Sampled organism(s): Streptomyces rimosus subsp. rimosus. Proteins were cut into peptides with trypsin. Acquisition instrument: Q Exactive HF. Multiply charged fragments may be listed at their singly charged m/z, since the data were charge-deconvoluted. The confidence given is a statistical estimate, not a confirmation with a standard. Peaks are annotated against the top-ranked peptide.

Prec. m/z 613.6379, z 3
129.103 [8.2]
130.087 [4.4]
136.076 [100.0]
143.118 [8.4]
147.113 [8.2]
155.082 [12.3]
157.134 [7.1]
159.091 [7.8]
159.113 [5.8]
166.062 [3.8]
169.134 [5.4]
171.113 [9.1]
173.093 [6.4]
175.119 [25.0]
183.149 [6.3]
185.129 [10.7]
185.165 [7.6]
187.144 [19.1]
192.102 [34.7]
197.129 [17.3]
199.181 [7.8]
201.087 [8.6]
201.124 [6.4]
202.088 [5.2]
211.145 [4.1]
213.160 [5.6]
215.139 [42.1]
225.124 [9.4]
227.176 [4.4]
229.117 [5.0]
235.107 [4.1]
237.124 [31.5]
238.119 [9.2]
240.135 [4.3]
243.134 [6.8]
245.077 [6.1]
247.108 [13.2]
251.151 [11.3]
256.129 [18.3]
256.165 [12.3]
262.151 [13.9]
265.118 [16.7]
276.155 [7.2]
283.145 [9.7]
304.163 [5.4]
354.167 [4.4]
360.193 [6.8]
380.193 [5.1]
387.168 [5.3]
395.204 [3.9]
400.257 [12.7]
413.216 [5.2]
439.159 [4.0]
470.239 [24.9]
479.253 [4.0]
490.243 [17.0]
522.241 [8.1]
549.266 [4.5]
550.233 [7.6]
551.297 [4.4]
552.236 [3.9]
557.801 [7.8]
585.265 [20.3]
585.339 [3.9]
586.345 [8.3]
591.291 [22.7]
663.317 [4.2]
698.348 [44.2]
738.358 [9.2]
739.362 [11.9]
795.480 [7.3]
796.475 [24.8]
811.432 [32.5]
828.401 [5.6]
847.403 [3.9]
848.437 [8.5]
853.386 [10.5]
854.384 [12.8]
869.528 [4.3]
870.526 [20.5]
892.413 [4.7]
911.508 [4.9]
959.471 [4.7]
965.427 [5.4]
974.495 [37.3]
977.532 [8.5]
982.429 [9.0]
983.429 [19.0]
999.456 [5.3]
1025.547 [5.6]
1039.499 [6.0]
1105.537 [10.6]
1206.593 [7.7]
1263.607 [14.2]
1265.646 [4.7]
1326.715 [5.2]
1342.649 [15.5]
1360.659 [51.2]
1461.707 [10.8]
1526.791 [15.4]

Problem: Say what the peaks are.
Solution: {"y1 +K": 147.11, "y2 +E": 276.16, "y3 +H": 413.22, "y4 +G": 470.24, "y5 +D": 585.27, "y6 +L": 698.35, "y7 +L": 811.43, "y8 +Y": 974.50, "y9 +M": 1105.54, "y10 +T": 1206.59, "y11 +G": 1263.61, "y12 +P": 1360.66, "y13 +T": 1461.71, "b2 +YT": 265.12, "b4 +IT": 479.25, "y1-H2O": 129.10, "y1-NH3": 130.09, "y3-H2O": 395.20, "y12-H2O": 1342.65, "b2-H2O": 247.11, "b3-H2O": 360.19, "b8-H2O": 847.40, "a2": 237.12, "int(TPG-H2O)": 238.12, "int(TPG)": 256.13, "int(PGTM)": 387.17, "int(DGHE)": 439.16, "int(PGTMY)": 550.23, "int(PGTMYL)": 663.32, "Imm-Y": 136.08}

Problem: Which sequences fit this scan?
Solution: YTITPGTMYLLDGHEK
P(correct): 99%

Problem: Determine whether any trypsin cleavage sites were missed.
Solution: None.

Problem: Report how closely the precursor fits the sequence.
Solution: The mass error is -0.1 ppm, as the calculated m/z is 613.6380.